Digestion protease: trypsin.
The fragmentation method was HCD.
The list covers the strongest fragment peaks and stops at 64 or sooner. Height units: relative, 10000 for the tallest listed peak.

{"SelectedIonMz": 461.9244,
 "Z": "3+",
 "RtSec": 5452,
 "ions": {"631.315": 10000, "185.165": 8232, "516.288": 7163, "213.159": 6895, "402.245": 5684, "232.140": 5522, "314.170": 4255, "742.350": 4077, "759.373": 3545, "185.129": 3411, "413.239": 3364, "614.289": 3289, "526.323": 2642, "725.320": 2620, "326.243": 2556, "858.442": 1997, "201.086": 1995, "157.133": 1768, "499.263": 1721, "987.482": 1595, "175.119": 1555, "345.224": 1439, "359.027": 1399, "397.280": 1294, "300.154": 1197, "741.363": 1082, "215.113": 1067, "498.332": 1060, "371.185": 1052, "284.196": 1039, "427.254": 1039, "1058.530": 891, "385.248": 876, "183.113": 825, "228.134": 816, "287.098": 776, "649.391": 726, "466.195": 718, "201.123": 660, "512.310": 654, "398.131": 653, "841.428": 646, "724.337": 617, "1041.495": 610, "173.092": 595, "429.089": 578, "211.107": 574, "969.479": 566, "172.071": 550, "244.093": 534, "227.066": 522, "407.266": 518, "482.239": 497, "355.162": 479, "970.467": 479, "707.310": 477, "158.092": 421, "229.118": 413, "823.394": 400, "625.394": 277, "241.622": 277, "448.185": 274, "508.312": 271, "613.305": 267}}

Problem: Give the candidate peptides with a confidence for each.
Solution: IVLAEVQDNGIGR (almost certain, 99%)

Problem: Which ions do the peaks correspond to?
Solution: {"157.133": "internal-LA-CO", "158.092": "y1-NH3", "172.071": "internal-NG", "173.092": "internal-AE-CO", "175.119": "y1", "185.129": "internal-LA", "185.165": "a2", "201.086": "internal-AE", "201.123": "internal-EV-CO", "211.107": "internal-EV-H2O", "213.159": "b2", "215.113": "y2-NH3", "228.134": "internal-VQ", "229.118": "internal-EV", "232.140": "y2", "244.093": "internal-QD", "284.196": "internal-VLA", "287.098": "internal-DNG", "300.154": "internal-AEV", "314.170": "internal-LAE", "326.243": "b3", "345.224": "y3", "371.185": "y7-H2O(2+)", "397.280": "b4", "402.245": "y4", "413.239": "internal-VLAE", "499.263": "y5-NH3", "508.312": "b5-H2O", "516.288": "y5", "526.323": "b5", "613.305": "y6-H2O", "614.289": "y6-NH3", "625.394": "b6", "631.315": "y6", "741.363": "y7-H2O", "742.350": "y7-NH3", "759.373": "y7", "858.442": "y8", "969.479": "y9-H2O", "987.482": "y9", "1041.495": "y10-NH3", "1058.530": "y10"}

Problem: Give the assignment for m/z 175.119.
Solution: That's y1 at m/z 175.119, in other words the last residue (R), charge 1+.